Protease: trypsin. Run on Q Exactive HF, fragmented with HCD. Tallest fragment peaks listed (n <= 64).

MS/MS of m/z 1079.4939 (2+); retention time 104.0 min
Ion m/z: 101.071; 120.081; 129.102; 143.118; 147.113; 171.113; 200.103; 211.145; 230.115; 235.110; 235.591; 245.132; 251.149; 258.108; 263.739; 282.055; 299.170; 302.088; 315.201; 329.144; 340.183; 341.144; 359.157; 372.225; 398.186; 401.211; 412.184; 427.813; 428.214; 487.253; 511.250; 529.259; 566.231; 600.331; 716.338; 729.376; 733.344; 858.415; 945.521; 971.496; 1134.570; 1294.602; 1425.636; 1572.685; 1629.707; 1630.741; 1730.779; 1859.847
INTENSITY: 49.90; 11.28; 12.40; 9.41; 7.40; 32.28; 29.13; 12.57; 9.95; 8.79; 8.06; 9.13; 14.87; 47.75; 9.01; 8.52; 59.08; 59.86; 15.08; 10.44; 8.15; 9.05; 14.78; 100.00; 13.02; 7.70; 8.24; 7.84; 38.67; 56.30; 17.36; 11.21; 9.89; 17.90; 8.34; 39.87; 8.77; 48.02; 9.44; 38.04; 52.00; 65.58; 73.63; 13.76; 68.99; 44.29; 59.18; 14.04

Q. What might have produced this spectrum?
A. VAQETGFMC[+57.0215]YIEEIDGPAK (prob. 0.99)

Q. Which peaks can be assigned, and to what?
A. imm Q 101.071, imm F 120.081, y1-H2O 129.102, a2 143.118, y1 147.113, b2 171.113, internal AQ 200.103, internal QE-CO 230.115, internal QE 258.108, b3 299.170, y3 315.201, internal AQE 329.144, internal DGPA 341.144, internal QET 359.157, y4 372.225, b4 428.214, y5 487.253, b5-H2O 511.250, b5 529.259, internal C[+57.0215]YIE 566.231, y6 600.331, b7-NH3 716.338, y7 729.376, b7 733.344, y8 858.415, y9 971.496, y10 1134.570, y11 1294.602, y12 1425.636, y13 1572.685, y14 1629.707, y15 1730.779, y16 1859.847

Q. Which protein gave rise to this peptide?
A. Endochitinase CHI (CHI, O24603), residues 133 to 151 (not unique: other genes encoding it, 1).

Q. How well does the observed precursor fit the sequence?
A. The computed m/z is 1079.4952; the error is therefore -1.2 ppm.

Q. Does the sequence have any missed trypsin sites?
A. Count: 0.

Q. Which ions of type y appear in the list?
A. y1, y3, y4, y5, y6, y7, y8, y9, y10, y11, y12, y13, y14, y15 and y16.